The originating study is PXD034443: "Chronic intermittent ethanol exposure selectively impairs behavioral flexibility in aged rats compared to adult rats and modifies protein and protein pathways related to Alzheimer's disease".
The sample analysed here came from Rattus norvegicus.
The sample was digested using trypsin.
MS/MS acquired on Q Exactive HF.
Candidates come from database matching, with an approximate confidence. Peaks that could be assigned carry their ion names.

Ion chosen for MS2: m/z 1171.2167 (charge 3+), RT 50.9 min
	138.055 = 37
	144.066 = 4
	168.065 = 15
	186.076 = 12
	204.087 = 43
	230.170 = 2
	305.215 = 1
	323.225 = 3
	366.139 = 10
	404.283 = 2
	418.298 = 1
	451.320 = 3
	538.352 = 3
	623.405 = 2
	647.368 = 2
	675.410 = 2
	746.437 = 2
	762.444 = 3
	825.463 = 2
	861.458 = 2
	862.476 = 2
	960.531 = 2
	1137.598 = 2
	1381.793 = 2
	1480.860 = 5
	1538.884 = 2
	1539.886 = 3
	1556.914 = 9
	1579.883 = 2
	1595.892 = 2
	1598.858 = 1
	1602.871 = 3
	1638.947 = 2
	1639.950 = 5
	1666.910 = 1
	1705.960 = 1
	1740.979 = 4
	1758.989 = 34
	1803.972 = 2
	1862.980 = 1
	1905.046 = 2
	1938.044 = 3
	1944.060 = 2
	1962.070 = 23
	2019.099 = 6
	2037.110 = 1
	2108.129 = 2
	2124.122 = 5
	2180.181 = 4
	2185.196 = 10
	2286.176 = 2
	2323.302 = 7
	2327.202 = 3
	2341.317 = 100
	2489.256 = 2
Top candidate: no peptide assigned
Observed mass: 3510.628 Da